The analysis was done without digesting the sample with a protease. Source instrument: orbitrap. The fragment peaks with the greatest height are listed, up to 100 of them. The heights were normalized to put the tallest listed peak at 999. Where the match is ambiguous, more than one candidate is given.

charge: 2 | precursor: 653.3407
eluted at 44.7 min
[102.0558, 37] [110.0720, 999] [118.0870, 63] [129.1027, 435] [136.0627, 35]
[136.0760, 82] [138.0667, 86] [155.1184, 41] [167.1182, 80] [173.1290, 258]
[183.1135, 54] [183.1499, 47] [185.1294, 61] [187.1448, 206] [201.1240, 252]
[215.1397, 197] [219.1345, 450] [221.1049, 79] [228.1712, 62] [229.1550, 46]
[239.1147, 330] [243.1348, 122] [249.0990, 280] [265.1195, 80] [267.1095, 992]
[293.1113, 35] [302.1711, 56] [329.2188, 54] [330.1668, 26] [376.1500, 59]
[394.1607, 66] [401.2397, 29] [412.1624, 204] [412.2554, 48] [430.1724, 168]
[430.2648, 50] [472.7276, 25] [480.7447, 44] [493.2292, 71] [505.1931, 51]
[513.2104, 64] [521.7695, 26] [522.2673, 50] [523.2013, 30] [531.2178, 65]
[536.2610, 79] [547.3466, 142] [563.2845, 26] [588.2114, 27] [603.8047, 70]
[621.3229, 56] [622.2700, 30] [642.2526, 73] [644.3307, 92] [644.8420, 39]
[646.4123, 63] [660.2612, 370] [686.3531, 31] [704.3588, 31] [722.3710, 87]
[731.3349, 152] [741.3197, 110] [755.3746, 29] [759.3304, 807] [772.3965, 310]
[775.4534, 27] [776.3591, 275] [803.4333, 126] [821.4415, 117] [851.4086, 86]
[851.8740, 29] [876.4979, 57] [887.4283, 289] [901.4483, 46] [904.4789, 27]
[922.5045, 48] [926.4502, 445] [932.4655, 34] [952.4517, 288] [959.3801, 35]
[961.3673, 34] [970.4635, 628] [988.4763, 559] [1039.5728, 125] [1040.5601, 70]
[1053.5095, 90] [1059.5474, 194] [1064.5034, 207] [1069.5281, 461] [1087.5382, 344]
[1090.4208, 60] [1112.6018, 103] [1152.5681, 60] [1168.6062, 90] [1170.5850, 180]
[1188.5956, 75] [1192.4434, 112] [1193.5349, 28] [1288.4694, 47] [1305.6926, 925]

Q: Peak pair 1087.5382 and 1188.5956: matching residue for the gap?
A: The residue matching the gap of 101.0574 is threonine (T), residue mass 101.0477.

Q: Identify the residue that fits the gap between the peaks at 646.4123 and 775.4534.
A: It works out to 129.0411, which fits glutamate (E) (residue mass 129.0426).

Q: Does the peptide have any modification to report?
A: Nope.

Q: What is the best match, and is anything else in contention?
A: HEYTEVKTVTV, probability 99%

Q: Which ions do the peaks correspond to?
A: {"102.0558": "Imm-E", "110.0720": "Imm-H", "118.0870": "y1", "136.0760": "Imm-Y", "201.1240": "y2-H2O", "219.1345": "y2", "228.1712": "int(VK)", "239.1147": "a2", "249.0990": "b2-H2O", "265.1195": "int(YT)", "267.1095": "b2", "293.1113": "int(EY)", "302.1711": "int(TVT)", "329.2188": "int(VKT)", "330.1668": "int(TEV)", "376.1500": "int(EYT-H2O)", "394.1607": "int(EYT)", "401.2397": "y4-H2O", "412.1624": "b3-H2O", "430.1724": "b3", "430.2648": "int(KTVT)", "493.2292": "int(YTEV)", "513.2104": "b4-H2O", "523.2013": "int(EYTE)", "531.2178": "b4", "547.3466": "y5", "642.2526": "b5-H2O", "644.3307": "prec-H2O^2+", "646.4123": "y6", "660.2612": "b5", "731.3349": "a6", "741.3197": "b6-H2O", "759.3304": "b6", "775.4534": "y7", "876.4979": "y8", "887.4283": "b7", "970.4635": "b8-H2O", "988.4763": "b8", "1039.5728": "y9", "1059.5474": "a9", "1069.5281": "b9-H2O", "1087.5382": "b9", "1168.6062": "y10", "1170.5850": "b10-H2O", "1188.5956": "b10"}

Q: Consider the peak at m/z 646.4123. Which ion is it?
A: The ion y6 gives the peak at m/z 646.4123; it corresponds to the last 6 residues (VKTVTV), charge 1+.

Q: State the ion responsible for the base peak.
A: m/z 110.0720 corresponds to Imm-H, i.e. the immonium ion of histidine.